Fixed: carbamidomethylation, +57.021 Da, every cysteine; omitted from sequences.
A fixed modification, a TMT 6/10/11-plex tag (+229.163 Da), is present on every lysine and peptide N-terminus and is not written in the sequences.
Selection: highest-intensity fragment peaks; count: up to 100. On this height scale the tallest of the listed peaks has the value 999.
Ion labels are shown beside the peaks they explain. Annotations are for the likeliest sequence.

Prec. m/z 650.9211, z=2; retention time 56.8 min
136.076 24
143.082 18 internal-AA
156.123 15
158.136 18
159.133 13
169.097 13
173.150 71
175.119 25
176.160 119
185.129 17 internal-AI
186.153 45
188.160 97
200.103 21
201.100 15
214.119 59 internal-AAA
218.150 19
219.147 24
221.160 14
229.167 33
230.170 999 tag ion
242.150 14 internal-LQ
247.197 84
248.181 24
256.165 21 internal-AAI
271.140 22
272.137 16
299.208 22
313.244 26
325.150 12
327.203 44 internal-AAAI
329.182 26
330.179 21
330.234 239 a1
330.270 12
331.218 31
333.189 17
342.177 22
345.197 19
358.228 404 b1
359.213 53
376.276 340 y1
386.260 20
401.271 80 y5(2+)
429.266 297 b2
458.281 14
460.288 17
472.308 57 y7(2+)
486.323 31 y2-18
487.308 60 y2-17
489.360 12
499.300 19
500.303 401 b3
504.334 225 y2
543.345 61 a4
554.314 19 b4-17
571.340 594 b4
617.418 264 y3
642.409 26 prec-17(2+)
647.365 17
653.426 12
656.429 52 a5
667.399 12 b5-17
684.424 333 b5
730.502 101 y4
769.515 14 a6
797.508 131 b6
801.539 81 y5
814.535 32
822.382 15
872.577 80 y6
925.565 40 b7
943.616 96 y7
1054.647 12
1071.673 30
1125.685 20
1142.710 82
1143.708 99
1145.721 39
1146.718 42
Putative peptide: QAAAILQK [99%]
Calculated monoisotopic mass: 1299.8280 Da
Precursor mass error: -0.3 ppm
Backbone bonds with an ion: 7 of 7
Protein match: Putative hydroxypyruvate isomerase (Hyi, Q8R1F5)
Location: 168-175

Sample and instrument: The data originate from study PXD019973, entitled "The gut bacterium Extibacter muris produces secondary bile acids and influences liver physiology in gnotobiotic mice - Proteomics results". Sample organism: Mus musculus. Conditions of this sample: material: liver. Digestion enzyme: trypsin. Tandem mass spectra were obtained on Q Exactive HF.